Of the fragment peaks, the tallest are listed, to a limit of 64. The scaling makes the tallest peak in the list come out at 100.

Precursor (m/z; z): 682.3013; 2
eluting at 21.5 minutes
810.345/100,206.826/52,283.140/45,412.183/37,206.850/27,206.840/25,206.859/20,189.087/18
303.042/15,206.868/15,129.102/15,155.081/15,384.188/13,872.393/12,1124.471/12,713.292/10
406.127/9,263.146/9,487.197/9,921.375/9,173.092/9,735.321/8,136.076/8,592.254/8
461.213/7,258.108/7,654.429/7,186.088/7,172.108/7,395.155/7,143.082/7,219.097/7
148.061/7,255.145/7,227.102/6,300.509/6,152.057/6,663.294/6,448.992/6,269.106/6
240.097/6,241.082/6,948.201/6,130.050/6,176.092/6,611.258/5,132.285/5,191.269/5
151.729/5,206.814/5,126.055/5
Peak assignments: 148.06 is y1 +E | 219.10 is y2 +A | 487.20 is y4 +HM | 713.29 is y6 +PE | 810.35 is y7 +P | 1124.47 is y10 +GQE | 611.26 is y11++ +P | 143.08 is b2 +AA | 130.05 is y1-H2O | 921.38 is y8-H2O | 283.14 is internal PGQ | 412.18 is internal PGQE | 461.21 is internal PPEH | 592.25 is internal PPEHM | 663.29 is internal PPEHMA
Candidate: AAPGQEPPEHMAE
Chance of being right: 0.99
Mods: none; Elemental formula: C57H86N16O21S; Calculated monoisotopic mass: 1362.5874 Da; Backbone bonds with an ion: 7 of 12; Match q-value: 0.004; Protein: Sulfhydryl oxidase 1 (QSOX1, O00391); Taxon: Homo sapiens; Neutral mass: 1362.588 Da; Termini: one end was not made by the enzyme

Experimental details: This one is from Homo sapiens. Recorded for this sample: material: organoid conditioned medium; treatment: forskolin; dose: 10 µM; time: 24 h secretion after 5 days differentiation; extract: 10 kDa filtrate, endogenous peptides. The enzyme used for digestion was trypsin. The fragmentation method was HCD, and the measurements were made on Q Exactive HF.